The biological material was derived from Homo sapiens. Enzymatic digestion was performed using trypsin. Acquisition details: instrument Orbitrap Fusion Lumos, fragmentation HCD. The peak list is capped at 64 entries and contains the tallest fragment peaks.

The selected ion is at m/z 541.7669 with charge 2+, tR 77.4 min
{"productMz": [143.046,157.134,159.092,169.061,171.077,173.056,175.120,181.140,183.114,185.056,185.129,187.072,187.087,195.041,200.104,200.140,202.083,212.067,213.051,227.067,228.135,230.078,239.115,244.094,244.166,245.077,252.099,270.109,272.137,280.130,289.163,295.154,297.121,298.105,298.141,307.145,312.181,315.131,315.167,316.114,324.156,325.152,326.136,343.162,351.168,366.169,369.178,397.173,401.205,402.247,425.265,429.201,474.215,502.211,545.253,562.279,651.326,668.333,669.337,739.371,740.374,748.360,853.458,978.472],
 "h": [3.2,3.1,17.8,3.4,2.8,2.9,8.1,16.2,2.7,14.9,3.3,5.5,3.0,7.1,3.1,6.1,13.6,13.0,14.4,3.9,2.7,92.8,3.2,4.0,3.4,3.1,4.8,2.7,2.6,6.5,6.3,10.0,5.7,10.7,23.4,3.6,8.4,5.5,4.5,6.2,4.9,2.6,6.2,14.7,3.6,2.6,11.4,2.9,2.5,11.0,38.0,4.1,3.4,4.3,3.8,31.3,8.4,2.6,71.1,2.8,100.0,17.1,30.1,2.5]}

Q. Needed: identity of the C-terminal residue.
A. Arginine, R.

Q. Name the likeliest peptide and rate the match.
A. DNLAEDIMR[Label:13C(6)]
Est. probability: 99%

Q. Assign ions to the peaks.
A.
internal LA-CO	157.134
y1	181.140
internal LA	185.129
internal NL-CO	200.140
a2	202.083
b2-H2O	212.067
b2-NH3	213.051
internal ED-H2O	227.067
internal NL	228.135
b2	230.078
internal ED	245.077
y2-NH3	295.154
internal AED-H2O	298.105
y2	312.181
a3	315.167
internal AED	316.114
b3-H2O	325.152
b3-NH3	326.136
b3	343.162
b4-NH3	397.173
y3	425.265
internal LAED	429.201
y5-H2O	651.326
y5	669.337
y6	740.374
y7	853.458

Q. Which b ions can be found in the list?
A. b2 and b3.

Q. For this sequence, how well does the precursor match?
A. Using the theoretical m/z of 541.7657, one obtains an error of +2.1 ppm.

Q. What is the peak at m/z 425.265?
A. m/z 425.265 is identified as y3, representing the last 3 residues (IMR), charge 1+.

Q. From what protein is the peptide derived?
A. Vimentin (VIM, P08670), residues 176 to 184.